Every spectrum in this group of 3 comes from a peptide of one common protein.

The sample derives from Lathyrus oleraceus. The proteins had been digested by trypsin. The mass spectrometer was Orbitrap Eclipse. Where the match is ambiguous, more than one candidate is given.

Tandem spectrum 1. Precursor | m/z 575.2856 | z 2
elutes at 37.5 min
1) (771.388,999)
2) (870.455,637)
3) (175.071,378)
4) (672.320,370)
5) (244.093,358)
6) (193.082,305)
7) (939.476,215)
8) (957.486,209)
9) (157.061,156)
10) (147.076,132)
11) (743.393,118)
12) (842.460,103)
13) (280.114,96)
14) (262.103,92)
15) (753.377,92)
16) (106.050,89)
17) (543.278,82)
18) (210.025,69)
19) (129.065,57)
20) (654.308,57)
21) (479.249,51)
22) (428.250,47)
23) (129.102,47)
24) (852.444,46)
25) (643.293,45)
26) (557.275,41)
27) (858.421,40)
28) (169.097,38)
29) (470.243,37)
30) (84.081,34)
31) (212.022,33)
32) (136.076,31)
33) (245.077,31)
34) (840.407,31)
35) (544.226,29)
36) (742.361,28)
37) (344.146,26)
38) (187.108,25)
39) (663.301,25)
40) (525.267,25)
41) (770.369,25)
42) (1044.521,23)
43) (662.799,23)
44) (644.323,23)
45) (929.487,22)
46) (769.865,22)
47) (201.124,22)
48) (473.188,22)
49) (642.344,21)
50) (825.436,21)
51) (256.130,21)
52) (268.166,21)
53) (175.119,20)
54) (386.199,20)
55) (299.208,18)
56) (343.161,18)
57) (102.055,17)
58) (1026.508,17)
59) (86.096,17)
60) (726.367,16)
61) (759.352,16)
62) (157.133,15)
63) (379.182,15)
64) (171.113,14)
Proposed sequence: KGLEDEVVSSS - 99%
Fragment assignments:
84.081: K-NH3 immonium
86.096: L/I immonium
102.055: E immonium
106.050: y(1)
169.097: b(2)-NH3
171.113: int. GL
175.071: y(2)-H2O
187.108: int. VS
193.082: y(2)
245.077: int. ED
262.103: y(3)-H2O
280.114: y(3)
299.208: b(3)
344.146: int. DEV
379.182: y(4)
386.199: b(7)++
428.250: b(4)
470.243: b(9)-H2O++
473.188: int. EDEV
479.249: b(9)++
525.267: b(5)-H2O
543.278: b(5)
644.323: a(6)
654.308: b(6)-H2O
672.320: b(6)
743.393: a(7)
753.377: b(7)-H2O
771.388: b(7)
842.460: a(8)
852.444: b(8)-H2O
870.455: b(8)
939.476: b(9)-H2O
957.486: b(9)
1026.508: b(10)-H2O
1044.521: b(10)

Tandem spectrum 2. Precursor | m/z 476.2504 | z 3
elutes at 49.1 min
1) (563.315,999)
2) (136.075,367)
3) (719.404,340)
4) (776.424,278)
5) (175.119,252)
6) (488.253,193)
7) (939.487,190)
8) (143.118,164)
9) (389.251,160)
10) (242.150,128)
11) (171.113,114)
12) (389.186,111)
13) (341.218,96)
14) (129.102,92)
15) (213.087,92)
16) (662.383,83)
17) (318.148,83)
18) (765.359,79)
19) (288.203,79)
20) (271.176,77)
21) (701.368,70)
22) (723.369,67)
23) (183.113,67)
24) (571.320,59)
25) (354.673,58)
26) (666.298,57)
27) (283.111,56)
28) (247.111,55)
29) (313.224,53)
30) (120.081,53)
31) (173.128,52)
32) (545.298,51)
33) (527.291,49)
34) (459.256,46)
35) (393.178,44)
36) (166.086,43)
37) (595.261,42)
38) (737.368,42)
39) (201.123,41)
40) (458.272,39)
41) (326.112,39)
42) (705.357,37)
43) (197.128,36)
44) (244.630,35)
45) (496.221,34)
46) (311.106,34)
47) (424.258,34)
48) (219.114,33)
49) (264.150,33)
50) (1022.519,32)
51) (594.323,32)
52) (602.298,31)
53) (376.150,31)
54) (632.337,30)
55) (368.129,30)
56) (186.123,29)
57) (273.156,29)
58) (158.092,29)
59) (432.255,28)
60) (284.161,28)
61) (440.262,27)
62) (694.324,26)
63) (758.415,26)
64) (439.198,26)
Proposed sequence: VAAVM(ox)YGGVSSTIR - 99%
Fragment assignments:
136.075: Y immonium
143.118: a(2)
158.092: y(1)-NH3
171.113: b(2)
175.119: y(1)
186.123: y(3)-H2O++
242.150: b(3)
247.111: int. VM(ox)
271.176: y(2)-NH3
273.156: y(5)-H2O++
283.111: int. M(ox)Y-CO
288.203: y(2)
311.106: int. M(ox)Y
313.224: a(4)
318.148: int. AVM(ox)
341.218: b(4)
368.129: int. M(ox)YG
389.186: int. AAVM(ox)
389.251: y(3)
424.258: b(5)-CH4SO
458.272: y(4)-H2O
459.256: y(4)-NH3
488.253: b(5)
545.298: y(5)-H2O
563.315: y(5)
662.383: y(6)
719.404: y(7)
737.368: a(8)
758.415: y(8)-H2O
765.359: b(8)
776.424: y(8)
939.487: y(9)
1022.519: y(10)-CH4SO

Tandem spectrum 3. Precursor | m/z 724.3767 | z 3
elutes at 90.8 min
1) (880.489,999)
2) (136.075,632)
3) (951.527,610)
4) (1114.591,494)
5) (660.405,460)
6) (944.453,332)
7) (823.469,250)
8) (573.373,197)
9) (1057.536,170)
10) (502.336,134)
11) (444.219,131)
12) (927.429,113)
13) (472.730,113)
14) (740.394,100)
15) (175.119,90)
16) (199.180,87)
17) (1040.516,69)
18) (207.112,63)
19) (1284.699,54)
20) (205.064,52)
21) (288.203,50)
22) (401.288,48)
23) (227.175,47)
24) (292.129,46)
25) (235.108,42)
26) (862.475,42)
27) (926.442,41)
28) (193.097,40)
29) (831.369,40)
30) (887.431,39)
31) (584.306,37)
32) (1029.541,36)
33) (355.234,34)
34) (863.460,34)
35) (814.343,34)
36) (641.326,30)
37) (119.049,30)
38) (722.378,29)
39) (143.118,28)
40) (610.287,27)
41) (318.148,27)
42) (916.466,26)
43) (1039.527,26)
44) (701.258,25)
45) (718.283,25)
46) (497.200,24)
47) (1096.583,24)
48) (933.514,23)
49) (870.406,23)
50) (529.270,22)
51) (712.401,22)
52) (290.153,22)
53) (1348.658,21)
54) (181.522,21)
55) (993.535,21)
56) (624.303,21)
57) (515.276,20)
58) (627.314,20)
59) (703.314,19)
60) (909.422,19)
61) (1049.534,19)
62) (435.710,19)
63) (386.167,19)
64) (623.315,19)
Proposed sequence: ILQNDGVM(ox)GLYAGYSATLLR - 99%
Fragment assignments:
136.075: Y immonium
175.119: y(1)
199.180: a(2)
205.064: int. M(ox)G
207.112: int. YA-CO
227.175: b(2)
235.108: int. YA
288.203: y(2)
292.129: int. YAG
318.148: int. M(ox)GL
355.234: b(3)
386.167: int. NDGV
401.288: y(3)
502.336: y(4)
573.373: y(5)
584.306: b(5)
623.315: b(6)-H2O
624.303: b(6)-NH3
641.326: b(6)
660.405: y(6)
712.401: a(7)
722.378: b(7)-H2O
740.394: b(7)
823.469: y(7)
862.475: y(8)-H2O
863.460: y(8)-NH3
870.406: b(8)-NH3
880.489: y(8)
887.431: b(8)
926.442: b(9)-H2O
927.429: b(9)-NH3
933.514: y(9)-H2O
944.453: b(9)
951.527: y(9)
993.535: b(10)-CH4SO
1029.541: a(10)
1039.527: b(10)-H2O
1040.516: b(10)-NH3
1057.536: b(10)
1096.583: y(10)-H2O
1114.591: y(10)
1284.699: y(12)
1348.658: b(13)

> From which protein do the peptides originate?
Protein MITOFERRINLIKE 1 (KIW84_012746, A0A9D5BIA6, Pisum sativum).

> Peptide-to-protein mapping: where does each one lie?
ILQNDGVMGLYAGYSATLLR (216-235), VAAVMYGGVSSTIR (305-318), KGLEDEVVSSS (366-376).

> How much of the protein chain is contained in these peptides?
Coverage: 45 of 376 residues, 12%.